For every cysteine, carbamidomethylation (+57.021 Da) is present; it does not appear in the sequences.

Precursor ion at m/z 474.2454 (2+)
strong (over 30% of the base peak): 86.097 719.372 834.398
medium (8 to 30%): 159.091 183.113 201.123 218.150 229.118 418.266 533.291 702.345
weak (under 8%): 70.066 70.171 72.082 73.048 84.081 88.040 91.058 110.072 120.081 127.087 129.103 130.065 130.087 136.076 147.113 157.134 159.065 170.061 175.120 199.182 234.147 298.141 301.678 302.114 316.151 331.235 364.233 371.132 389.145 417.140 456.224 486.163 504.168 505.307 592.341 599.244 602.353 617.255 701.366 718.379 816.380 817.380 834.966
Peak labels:
86.097: immonium L/I
719.372: y6
834.398: y7
201.123: a2
159.091: immonium W
229.118: b2
418.266: y4
533.291: y5
702.345: y6-NH3
218.150: y2
129.103: y1-H2O
302.114: internal-DW
147.113: y1
84.081: immonium K-NH3
389.145: internal-WDS
331.235: y3
130.087: y1-NH3
88.040: immonium D
617.255: b5
504.168: internal-DWDS
599.244: b5-H2O
316.151: internal-DSL
417.140: internal-DWD
701.366: y6-H2O
298.141: internal-DSL-H2O
371.132: internal-WDS-H2O
Suggested sequence: LDWDSLAK (confidence 99%)
Molecular formula: C43H66N10O14; Theoretical neutral mass: 946.4760 Da; Mass error: +0.3 ppm; Explained intensity: 80%; Backbone bonds with an ion: 7 of 7; Residues whose order the peaks leave open: none

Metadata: The material is from Pseudomonas aeruginosa BWHPSA046. Recorded for this sample: strain: PAO1; material: total cell lysate; extract: streptavidin enrichment of desthiobiotin-clicked proteins. The peptides come from proteins digested with trypsin. Measured on Q Exactive Plus. These are deconvoluted peaks, so an ion of higher charge, the precursor included, can appear at its 1+ m/z.